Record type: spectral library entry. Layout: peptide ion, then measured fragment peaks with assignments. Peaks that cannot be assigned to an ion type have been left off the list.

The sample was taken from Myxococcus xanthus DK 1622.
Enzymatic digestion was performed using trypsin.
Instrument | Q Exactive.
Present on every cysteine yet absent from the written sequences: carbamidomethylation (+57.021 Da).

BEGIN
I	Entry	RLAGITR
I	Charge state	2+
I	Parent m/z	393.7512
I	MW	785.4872
74.061; 19 imm. T | 86.097; 42 imm. L/I | 112.087; 31 imm. R-NH3
157.109; 15 y1-H2O | 158.092; 22 y1-NH3 | 175.119; 76 y1
199.628; 2 b4^2 | 253.166; 4 b2-NH3 | 259.141; 15 y2-NH3
270.193; 2 b2 | 276.166; 4 y2 | 306.695; 6 b6^2
381.225; 4 b4-NH3 | 384.744; 7 precursor-H2O^2 | 385.238; 100 precursor-NH3^2
389.252; 3 y3 | 398.250; 15 b4 | 483.339; 14 a5
494.308; 6 b5-NH3 | 511.334; 18 b5 | 517.308; 17 y5
584.390; 9 a6 | 594.375; 4 b6-H2O | 612.385; 17 b6
630.394; 26 y6
END
Estimated probability: 99%

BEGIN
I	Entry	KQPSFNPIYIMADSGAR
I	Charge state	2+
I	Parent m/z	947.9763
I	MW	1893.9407
136.076; 8 imm. Y | 157.097; 7 int. PS-CO | 167.081; 4 int. PS-H2O
175.119; 10 y1 | 185.092; 7 int. PS | 239.150; 34 b2-H2O
240.134; 30 b2-NH3 | 257.161; 16 b2 | 314.150; 9 int. PSF-H2O
332.162; 7 int. PSF | 349.150; 3 int. SFN | 390.209; 36 y4
446.203; 21 int. PSFN | 505.236; 4 y5 | 576.274; 6 y6
588.312; 3 b5 | 597.304; 5 y11^2 | 654.321; 3 y12^2
656.341; 5 int. PSFNPI | 685.331; 8 b6-NH3 | 702.358; 5 b6
707.313; 18 y7 | 819.899; 31 y15^2 | 820.399; 35 y8
874.924; 14 y16-H2O^2 | 883.935; 3 y16^2 | 938.980; 4 precursor-H2O^2
939.469; 5 precursor-NH3^2 | 983.458; 26 y9 | 1096.547; 5 y10
1193.598; 77 y11 | 1307.641; 24 y12 | 1454.712; 8 y13
1505.742; 4 b13 | 1541.735; 7 y14 | 1621.761; 4 y15-NH3
1638.796; 100 y15
END
Estimated probability: 99%

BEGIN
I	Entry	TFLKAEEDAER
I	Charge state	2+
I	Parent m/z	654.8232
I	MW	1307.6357
120.081; 34 imm. F | 175.119; 31 y1 | 221.128; 77 a2
249.124; 87 b2 | 362.205; 9 b3 | 375.198; 36 y3
474.226; 15 y8^2 | 490.228; 10 y4 | 530.771; 9 y9^2
645.811; 12 precursor-H2O^2 | 748.306; 30 y6 | 819.346; 100 y7
947.438; 46 y8 | 1060.518; 30 y9
END
Estimated probability: 99%

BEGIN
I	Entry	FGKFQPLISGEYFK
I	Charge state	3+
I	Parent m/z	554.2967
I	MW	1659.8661
120.081; 100 imm. F | 129.102; 26 y1-H2O | 130.086; 6 y1-NH3
136.076; 16 imm. Y | 145.061; 6 int. SG | 147.113; 13 y1
183.149; 19 int. PL-CO | 186.124; 7 int. GK | 187.072; 3 int. GE
201.123; 4 int. IS | 211.144; 12 int. PL | 274.103; 22 int. SGE
276.135; 8 int. FQ | 276.170; 5 y2-H2O | 293.111; 2 int. EY
294.181; 28 y2 | 296.150; 2 b5-NH3^2 | 304.663; 7 b5^2
333.192; 5 b3 | 344.677; 8 b6-NH3^2 | 350.135; 7 int. GEY
353.190; 16 b6^2 | 409.731; 2 b7^2 | 437.166; 12 int. SGEY
457.245; 16 y3 | 462.250; 6 b4-H2O | 480.266; 3 b4
586.290; 3 y4 | 591.294; 5 b5-NH3 | 608.319; 37 b5
643.308; 17 y5 | 705.369; 2 b6 | 730.340; 57 y6
818.458; 16 b7 | 843.424; 42 y7 | 956.510; 3 y8
END
Estimated probability: 99%

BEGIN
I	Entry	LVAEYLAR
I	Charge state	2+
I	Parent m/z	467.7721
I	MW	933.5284
72.082; 39 imm. V | 84.045; 8 imm. E-H2O | 86.097; 100 imm. L/I
102.055; 6 imm. E | 136.076; 10 imm. Y | 143.118; 3 int. VA-CO
158.093; 3 y1-NH3 | 171.113; 3 int. VA | 173.092; 4 int. AE-CO
175.119; 17 y1 | 183.077; 4 int. AE-H2O | 185.165; 86 a2
201.087; 5 int. AE | 213.160; 26 b2 | 229.129; 3 y2-NH3
246.156; 4 y2 | 284.196; 3 b3 | 359.240; 3 y3
364.150; 6 int. AEY | 459.258; 16 precursor-NH3^2 | 477.236; 1 int. AEYL
505.276; 2 y4-NH3 | 522.304; 17 y4 | 651.347; 10 y5
722.383; 73 y6 | 821.454; 9 y7
END
Estimated probability: 99%